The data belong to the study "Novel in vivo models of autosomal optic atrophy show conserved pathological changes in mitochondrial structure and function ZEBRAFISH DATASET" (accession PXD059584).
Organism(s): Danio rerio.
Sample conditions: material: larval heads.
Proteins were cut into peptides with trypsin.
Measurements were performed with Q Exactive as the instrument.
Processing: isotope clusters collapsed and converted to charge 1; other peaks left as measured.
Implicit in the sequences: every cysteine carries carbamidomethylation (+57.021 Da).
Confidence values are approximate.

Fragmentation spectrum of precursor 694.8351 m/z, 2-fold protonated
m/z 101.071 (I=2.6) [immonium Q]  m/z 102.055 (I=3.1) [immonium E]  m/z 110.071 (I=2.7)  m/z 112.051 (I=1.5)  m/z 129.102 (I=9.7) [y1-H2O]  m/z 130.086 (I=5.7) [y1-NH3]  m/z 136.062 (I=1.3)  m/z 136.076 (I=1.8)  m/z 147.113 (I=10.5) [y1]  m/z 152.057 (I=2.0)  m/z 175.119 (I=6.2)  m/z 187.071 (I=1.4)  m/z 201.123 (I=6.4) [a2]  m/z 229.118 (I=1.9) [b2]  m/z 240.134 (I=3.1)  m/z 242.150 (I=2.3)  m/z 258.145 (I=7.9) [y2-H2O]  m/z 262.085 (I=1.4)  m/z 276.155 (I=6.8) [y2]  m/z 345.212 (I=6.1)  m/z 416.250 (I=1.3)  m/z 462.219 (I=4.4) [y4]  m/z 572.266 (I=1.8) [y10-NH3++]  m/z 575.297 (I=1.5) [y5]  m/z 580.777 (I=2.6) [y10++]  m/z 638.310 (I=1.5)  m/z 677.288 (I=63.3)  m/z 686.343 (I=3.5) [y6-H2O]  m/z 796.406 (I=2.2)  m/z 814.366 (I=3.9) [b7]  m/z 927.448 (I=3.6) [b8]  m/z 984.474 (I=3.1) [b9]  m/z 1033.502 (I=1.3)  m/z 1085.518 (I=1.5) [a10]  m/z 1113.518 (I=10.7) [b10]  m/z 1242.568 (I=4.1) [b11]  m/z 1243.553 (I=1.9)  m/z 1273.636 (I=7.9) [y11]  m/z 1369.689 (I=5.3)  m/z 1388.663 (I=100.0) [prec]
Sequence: DLQGRDELGEEK
Chance of being right: 99%
Formula: C56H93N17O24; Calculated monoisotopic mass: 1387.6579 Da; Precursor mass error: -1.6 ppm; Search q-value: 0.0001; From protein: Myosin-9 isoform X1 (myh9b, A0AC58J082); Location: 1575-1586; Species: Danio rerio; Stretches of unproven order: Q3-E7